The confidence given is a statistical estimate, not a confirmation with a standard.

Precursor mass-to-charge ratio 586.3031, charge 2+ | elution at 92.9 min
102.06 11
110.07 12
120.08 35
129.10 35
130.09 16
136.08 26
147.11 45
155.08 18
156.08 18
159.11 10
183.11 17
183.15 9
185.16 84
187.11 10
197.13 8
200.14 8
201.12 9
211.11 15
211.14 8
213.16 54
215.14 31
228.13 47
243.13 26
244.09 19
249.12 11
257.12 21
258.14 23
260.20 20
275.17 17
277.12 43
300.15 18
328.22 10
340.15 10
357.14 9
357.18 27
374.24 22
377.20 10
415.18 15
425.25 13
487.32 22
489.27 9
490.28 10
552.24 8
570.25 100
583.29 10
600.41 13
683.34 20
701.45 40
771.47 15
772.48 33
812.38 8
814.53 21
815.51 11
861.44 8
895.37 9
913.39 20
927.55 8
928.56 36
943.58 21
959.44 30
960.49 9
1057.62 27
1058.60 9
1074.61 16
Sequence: IVFEIPSETH, probability 99%
Calculated monoisotopic mass: 1170.5921 Da; Explained intensity: 31%; Backbone bonds with an ion: 6 of 9; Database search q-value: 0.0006; Measured neutral mass: 1170.592 Da
Annotated peaks:
570.25 → y5
185.16 → a2
213.16 → b2
120.08 → immonium F
959.44 → y8
257.12 → y2
683.34 → y6
156.08 → y1
415.18 → int PSET
110.07 → immonium H
102.06 → immonium E
489.27 → b4
812.38 → y7
552.24 → y5-H2O

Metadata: Digestion protease: trypsin. Peptides were fragmented with HCD.